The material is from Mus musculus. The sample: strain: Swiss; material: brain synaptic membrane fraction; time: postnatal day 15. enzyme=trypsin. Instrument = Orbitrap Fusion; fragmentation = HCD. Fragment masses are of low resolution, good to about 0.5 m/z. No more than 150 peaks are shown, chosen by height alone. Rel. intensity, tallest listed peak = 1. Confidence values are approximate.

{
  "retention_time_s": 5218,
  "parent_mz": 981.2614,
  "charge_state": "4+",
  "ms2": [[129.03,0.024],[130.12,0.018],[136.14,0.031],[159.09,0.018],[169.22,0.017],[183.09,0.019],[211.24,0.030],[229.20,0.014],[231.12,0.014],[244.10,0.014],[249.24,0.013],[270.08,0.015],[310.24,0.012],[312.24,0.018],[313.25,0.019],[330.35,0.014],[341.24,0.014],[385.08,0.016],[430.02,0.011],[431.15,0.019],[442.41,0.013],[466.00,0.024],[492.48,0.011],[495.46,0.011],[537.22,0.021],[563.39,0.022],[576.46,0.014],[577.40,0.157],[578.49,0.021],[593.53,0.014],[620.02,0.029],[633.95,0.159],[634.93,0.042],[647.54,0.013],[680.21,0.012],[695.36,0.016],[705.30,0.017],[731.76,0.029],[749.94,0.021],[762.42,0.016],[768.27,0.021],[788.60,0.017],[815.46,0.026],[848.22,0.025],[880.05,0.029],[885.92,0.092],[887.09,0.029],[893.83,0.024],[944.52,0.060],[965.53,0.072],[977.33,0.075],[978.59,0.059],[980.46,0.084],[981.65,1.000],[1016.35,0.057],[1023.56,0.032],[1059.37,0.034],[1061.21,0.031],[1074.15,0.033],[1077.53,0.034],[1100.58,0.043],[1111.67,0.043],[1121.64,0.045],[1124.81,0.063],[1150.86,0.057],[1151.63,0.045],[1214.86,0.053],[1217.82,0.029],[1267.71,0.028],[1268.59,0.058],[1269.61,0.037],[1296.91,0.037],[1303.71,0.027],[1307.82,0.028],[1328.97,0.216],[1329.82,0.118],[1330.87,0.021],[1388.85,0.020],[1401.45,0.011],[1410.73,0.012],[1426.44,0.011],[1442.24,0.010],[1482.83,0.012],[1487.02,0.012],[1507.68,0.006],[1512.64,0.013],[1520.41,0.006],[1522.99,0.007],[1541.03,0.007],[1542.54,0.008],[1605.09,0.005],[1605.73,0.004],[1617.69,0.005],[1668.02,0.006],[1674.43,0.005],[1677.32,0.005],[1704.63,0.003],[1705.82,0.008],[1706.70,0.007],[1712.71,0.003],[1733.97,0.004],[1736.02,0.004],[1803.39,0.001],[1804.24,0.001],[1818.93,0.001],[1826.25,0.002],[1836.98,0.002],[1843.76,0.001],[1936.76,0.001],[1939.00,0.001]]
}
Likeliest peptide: RYQDAPGVEHIPVVQIDLSVPLKVPGMPM[+15.9949]SDQYVK (fair); alternatively RYQDAPGVEHIPVVQIDLSVPLKVPGM[+15.9949]PMSDQYVK (speculative)
Positional isomers that this scan does not fully resolve.
Species: Mus musculus
What each peak is (top candidate): 537.22 y4; 1268.59 y11; 1705.82 y15; 1328.97 y24 2+; 1016.35 b9; 577.40 b10 2+; 731.76 b13 2+; 1059.37 b19 2+; 430.02 b3-H2O; 431.15 b3-NH3; 885.92 y24 3+ or y7; 1269.61 y11 isotope; 1706.70 y15 isotope